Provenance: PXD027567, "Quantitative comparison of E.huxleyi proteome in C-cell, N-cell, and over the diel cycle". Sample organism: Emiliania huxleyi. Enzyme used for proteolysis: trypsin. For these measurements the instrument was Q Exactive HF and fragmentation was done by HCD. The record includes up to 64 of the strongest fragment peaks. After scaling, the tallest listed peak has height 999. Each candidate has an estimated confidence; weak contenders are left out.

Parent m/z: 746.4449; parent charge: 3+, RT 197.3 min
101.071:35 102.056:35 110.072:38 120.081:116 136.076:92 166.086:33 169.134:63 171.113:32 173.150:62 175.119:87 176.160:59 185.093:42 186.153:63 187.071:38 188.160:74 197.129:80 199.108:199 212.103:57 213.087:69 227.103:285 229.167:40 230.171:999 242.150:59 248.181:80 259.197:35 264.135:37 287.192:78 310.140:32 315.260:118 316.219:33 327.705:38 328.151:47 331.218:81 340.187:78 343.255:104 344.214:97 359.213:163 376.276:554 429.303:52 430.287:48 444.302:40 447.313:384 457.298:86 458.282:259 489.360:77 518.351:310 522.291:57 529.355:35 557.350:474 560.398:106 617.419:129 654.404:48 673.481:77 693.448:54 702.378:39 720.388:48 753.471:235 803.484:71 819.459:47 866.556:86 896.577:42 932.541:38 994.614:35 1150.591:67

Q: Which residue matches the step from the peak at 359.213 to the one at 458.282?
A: Subtraction gives 99.069, which matches the residue mass of valine (V) (99.068).

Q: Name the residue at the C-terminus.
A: K (lysine).

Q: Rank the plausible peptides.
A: [TMT6plex]-EVVPVLQTPELGEVAAK[TMT6plex]
Probability correct: 99%

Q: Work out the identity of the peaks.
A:
- imm Q, 101.071
- imm E, 102.056
- internal-VP-CO, 169.134
- internal-LG, 171.113
- internal-GE, 187.071
- internal-VP, 197.129
- internal-TP, 199.108
- internal-PE, 227.103
- whole tag, 230.171
- internal-LQ, 242.150
- internal-TPE-H2O, 310.140
- internal-TPE, 328.151
- a1, 331.218
- internal-PEL, 340.187
- b1, 359.213
- y1, 376.276
- y2-H2O, 429.303
- a2, 430.287
- y2, 447.313
- b2, 458.282
- y3, 518.351
- a3, 529.355
- b3, 557.350
- y4, 617.419
- b4, 654.404
- b5, 753.471
- y6, 803.484
- b6, 866.556
- b7, 994.614

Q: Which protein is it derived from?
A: leucine--tRNA ligase (EHUX00137_LOCUS42595, A0A7S3X1V1), residues 552 to 568 (shared; other genes: 5).

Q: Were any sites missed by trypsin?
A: Count: 0.

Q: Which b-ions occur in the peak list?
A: b1, b2, b3, b4, b5, b6 and b7.